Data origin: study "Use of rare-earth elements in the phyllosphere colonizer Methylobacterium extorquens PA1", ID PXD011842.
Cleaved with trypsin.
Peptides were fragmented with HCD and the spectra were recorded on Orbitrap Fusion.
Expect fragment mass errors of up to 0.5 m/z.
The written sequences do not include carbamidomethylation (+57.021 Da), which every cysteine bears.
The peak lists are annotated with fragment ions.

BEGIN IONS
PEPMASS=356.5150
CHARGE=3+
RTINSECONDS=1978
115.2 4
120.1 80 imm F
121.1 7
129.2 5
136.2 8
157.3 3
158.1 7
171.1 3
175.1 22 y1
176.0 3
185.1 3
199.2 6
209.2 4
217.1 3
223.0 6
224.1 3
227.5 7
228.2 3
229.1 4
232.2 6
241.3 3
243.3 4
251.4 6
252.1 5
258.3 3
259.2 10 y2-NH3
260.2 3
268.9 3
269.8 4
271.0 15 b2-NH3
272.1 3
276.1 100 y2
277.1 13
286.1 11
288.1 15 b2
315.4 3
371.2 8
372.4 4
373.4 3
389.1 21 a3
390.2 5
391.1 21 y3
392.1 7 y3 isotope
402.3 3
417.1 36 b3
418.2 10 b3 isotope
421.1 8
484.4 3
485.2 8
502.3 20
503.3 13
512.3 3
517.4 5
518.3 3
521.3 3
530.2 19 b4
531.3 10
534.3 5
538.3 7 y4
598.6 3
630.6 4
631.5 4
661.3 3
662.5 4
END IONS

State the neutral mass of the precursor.
1066.523 Da, which is the difference m/z − 1.00728 multiplied by 3.

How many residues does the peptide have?
Number of residues: 8.

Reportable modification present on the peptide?
None to report.

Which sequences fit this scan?
MRELFDTR [firm, 99%]